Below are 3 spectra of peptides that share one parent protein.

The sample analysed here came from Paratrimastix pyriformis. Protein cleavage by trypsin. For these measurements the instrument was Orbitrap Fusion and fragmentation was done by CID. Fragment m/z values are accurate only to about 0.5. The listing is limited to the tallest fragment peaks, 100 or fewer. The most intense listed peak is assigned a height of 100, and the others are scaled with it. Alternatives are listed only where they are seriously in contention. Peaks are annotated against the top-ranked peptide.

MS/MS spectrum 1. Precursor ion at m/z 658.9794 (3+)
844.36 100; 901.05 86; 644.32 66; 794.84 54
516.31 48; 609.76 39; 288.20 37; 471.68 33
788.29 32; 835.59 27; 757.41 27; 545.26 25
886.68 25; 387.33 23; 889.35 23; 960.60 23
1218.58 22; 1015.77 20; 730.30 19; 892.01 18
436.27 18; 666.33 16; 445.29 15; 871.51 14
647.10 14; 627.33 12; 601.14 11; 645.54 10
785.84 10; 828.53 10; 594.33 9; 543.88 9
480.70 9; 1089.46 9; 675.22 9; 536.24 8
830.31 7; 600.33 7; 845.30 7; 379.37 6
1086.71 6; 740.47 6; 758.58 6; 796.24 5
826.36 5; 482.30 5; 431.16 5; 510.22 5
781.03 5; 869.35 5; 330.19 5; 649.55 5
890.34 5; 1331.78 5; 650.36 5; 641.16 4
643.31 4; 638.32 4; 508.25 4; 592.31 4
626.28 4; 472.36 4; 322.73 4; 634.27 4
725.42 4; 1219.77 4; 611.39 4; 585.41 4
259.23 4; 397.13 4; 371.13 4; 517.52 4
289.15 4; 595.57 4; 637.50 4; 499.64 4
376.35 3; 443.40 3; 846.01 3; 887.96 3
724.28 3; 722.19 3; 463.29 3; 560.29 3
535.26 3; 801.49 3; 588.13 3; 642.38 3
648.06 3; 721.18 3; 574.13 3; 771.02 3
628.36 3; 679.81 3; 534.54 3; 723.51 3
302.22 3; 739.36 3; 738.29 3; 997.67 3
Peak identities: 288.20: y2 | 387.33: y3 | 516.31: y4 | 644.32: y5 | 757.41: y6 | 886.68: y7 | 1015.77: y8 | 508.25: y8^2 | 1086.71: y9 | 543.88: y9^2 | 594.33: y10^2 | 846.01: y14^2 | 560.29: b4 | 675.22: b5 | 889.35: b7 | 445.29: b7^2 | 960.60: b8 | 480.70: b8^2 | 1089.46: b9 | 545.26: b9^2 | 1218.58: b10 | 609.76: b10^2 | 666.33: b11^2 | 730.30: b12^2 | 794.84: b13^2 | 844.36: b14^2 | 901.05: b15^2 | 627.33: y5-NH3 | 471.68: b8-H2O^2 | 536.24: b9-H2O^2 | 785.84: b13-H2O^2 | 835.59: b14-H2O^2 | 892.01: b15-H2O^2 | 788.29: b6 or y13^2 | 628.36: y5-NH3 13C | 758.58: y6 13C | 890.34: b7 13C | 1219.77: b10 13C
Proposed sequence: HFDC[+57.0215]DLTAEELQEVIR (firm)

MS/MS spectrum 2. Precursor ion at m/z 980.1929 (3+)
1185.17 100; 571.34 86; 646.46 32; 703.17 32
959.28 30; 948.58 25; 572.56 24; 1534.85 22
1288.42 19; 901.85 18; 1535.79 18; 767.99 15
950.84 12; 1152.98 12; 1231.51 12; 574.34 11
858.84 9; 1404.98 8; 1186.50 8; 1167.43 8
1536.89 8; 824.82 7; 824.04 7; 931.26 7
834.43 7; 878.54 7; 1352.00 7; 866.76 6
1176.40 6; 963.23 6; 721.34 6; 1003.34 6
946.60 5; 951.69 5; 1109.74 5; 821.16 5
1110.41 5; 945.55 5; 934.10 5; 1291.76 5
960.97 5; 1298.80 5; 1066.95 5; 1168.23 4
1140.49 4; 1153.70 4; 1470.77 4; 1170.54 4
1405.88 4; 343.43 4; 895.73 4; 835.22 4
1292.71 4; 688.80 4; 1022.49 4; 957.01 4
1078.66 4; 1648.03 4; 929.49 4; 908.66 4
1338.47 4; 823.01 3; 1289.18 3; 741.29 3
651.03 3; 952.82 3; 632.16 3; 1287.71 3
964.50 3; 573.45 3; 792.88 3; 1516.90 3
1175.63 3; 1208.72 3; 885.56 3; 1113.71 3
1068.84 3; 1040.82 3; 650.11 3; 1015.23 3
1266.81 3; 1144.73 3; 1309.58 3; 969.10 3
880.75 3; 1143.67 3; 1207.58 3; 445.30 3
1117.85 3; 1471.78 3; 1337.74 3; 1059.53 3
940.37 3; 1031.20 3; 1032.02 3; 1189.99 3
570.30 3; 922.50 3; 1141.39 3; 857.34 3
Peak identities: 721.34: y6 | 1078.66: y7 | 1207.58: y8 | 1534.85: y11 | 767.99: y11^2 | 1648.03: y12 | 1031.20: y15^2 | 1298.80: y20^2 | 343.43: b1 | 571.34: b3 | 878.54: b6 | 1144.73: b8 | 1291.76: b9 | 646.46: b9^2 | 1404.98: b10 | 703.17: b10^2 | 931.26: b14^2 | 1109.74: b15^2 | 1167.43: b16^2 | 1231.51: b17^2 | 858.84: b18^3 | 1352.00: b19^2 | 901.85: b19^3 | 950.84: b20^3 | 1292.71: b9 13C | 1405.88: b10 13C | 1535.79: y11 13C
Proposed sequence: [+229.1629]-LLDPPLHEFLPTEEK[+229.1629]DQIQM[+15.9949]A (firm)

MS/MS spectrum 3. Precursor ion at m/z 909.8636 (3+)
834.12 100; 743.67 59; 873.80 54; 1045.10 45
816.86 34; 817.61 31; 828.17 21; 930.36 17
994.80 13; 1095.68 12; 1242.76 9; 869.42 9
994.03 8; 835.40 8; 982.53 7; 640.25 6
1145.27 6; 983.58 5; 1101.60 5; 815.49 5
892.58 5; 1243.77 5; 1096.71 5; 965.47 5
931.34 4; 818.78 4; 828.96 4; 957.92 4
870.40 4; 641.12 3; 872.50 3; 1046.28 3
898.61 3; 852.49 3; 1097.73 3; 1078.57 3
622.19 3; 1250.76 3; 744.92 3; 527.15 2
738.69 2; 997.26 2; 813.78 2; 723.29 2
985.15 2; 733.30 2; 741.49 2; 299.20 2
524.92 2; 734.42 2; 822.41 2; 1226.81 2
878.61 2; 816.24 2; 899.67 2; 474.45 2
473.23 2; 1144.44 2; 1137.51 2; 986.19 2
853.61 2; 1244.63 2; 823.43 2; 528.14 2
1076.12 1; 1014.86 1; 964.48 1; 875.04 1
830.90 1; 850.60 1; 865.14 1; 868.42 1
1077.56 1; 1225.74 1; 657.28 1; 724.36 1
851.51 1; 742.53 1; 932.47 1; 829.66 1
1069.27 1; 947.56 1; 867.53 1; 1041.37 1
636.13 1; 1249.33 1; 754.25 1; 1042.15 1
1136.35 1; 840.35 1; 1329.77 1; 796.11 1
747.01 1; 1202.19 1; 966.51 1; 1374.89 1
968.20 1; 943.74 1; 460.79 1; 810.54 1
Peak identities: 524.92: y5^2 | 743.67: y9^2 | 816.86: y10^2 | 873.80: y11^2 | 930.36: y12^2 | 994.03: y13^2 | 1045.10: y14^2 | 834.12: y18^3 | 527.15: b5 | 640.25: b6 | 741.49: b7 | 869.42: b8 | 982.53: b9 | 1095.68: b10 | 723.29: b7-H2O | 852.49: b8-NH3 | 965.47: b9-NH3 | 1078.57: b10-NH3 | 828.17: y18-H2O^3 or y18-NH3^3 | 1242.76: b11 or y7-H2O | 853.61: b8-NH3 13C | 870.40: b8 13C | 966.51: b9-NH3 13C | 983.58: b9 13C | 1096.71: b10 13C
Proposed sequence: IDPNSLTQLLFPQLVEADK[+229.1629]K[+229.1629] (firm)

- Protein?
  Pyruvate, phosphate dikinase (PPDK, A0SNX6).

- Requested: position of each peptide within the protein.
  HFDCDLTAEELQEVIR (161-176), IDPNSLTQLLFPQLVEADKK (362-381), LLDPPLHEFLPTEEKDQIQMA (613-633).

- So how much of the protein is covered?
  They cover 57 of 878 residues (6%).